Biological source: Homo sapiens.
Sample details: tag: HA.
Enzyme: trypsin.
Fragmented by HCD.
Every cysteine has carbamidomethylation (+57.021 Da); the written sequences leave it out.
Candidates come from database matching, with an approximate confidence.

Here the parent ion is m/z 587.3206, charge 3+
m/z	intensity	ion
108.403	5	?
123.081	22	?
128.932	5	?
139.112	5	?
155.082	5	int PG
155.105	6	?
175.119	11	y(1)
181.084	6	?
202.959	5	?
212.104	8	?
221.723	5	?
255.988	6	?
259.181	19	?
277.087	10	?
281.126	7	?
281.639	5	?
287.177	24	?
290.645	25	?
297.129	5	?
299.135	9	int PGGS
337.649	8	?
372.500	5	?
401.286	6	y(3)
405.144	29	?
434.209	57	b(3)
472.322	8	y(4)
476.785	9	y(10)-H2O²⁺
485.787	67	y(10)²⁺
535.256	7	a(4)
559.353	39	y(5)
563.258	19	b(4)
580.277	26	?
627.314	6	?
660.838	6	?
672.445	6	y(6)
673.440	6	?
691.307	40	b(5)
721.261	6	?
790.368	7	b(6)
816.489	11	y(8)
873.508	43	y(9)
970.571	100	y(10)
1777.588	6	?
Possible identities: {"(+42.01)-IFMEQVPGGSLSALLR": "99%"}
PTMs: acetylation on the N-terminus
Molecular formula: C79H130N20O23S
Calculated mass: 1758.9338 Da
Measured neutral mass: 1758.940 Da